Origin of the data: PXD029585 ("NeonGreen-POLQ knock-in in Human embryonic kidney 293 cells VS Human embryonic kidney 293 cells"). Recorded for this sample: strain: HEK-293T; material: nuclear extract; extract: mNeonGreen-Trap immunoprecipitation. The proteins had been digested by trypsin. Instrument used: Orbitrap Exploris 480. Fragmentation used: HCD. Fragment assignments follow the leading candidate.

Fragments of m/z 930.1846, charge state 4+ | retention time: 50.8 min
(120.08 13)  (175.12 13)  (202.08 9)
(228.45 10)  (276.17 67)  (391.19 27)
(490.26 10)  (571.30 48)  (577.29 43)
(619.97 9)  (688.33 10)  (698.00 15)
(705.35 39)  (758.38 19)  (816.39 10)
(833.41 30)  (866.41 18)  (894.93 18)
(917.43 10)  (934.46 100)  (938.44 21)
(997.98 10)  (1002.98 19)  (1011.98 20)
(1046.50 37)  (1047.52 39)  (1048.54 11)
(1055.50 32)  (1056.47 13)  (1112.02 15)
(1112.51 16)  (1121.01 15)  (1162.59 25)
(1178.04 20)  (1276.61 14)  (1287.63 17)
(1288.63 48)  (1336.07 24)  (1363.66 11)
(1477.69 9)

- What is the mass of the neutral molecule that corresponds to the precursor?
  3716.709 Da, from (m/z − 1.00728) × 4.

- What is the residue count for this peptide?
  A total of 33 residues.

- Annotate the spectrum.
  {"175.12": "y1 +R", "276.17": "y2 +T", "391.19": "y3 +D", "490.26": "y4 +V", "577.29": "y5 +S", "705.35": "y6 +Q", "833.41": "y7 +Q", "934.46": "y8 +T", "1162.59": "y10 +DI", "1276.61": "y11 +N", "1363.66": "y12 +S", "1477.69": "y13 +N", "758.38": "b13++", "866.41": "b15++ +SE", "894.93": "b16++ +G", "938.44": "b17++ +S", "1011.98": "b18++ +F", "1055.50": "b19++ +S", "1121.01": "b20++ +M", "1178.04": "b21++ +N", "1336.07": "b24++ +SND", "688.33": "y6-NH3", "816.39": "y7-NH3", "917.43": "y8-NH3", "1002.98": "b18-H2O++", "1046.50": "b19-H2O++", "1112.02": "b20-H2O++", "1112.51": "b20-NH3++", "202.08": "int. NS", "120.08": "F immonium"}

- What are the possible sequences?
  RIPTEHSVLESHESEGSFSMNSNDITQQSVDTR, probability 0.99

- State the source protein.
  Zinc finger and SCAN domain-containing protein 30 (ZSCAN30, Q86W11), residues 265 to 297.

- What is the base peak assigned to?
  The peak at m/z 934.46 belongs to y8, i.e. the last 8 residues (TQQSVDTR), charge 1+.

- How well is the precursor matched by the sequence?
  Calculation gives m/z 930.1816, hence an error of +3.2 ppm.